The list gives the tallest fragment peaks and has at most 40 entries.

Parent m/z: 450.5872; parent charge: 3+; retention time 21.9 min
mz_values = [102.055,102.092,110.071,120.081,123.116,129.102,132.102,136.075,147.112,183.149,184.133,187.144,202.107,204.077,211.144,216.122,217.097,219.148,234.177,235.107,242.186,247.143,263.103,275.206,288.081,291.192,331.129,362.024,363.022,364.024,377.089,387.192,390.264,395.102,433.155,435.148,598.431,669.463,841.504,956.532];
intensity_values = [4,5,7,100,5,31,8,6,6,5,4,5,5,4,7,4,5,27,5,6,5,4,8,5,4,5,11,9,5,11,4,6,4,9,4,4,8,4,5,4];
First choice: FVFDGDAPLLKK (0.99)
Elemental formula: C65H100N14O17; Calculated monoisotopic mass: 1348.7391 Da; Precursor mass error: +0.5 ppm; Intensity explained: 64%; Backbone bonds with an ion: 7 of 11; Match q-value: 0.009; Protein: DNA excision repair protein ERCC-5 (ERCC5, P28715); Organism: Homo sapiens
Assignments:
| m/z | ion |
|---|---|
| 120.081 | immonium F |
| 129.102 | y1-H2O |
| 147.112 | y1 |
| 183.149 | int PL-CO |
| 211.144 | int PL |
| 219.148 | a2 |
| 235.107 | int FD-CO |
| 242.186 | int LK |
| 247.143 | b2 |
| 263.103 | int FD |
| 275.206 | y2 |
| 288.081 | int DGD |
| 435.148 | int FDGD |
| 598.431 | y5 |
| 669.463 | y6 |
| 841.504 | y8 |
| 956.532 | y9 |

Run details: Sample species: Homo sapiens. The sample: material: kidney tumour tissue; clinical group: renal cell carcinoma; extract: HLA class I immunopeptides (W6/32 immunoprecipitation); fraction: 5. Was there a digestion step? No, the peptides were measured without protease treatment. Note that the instrument was Q Exactive HF.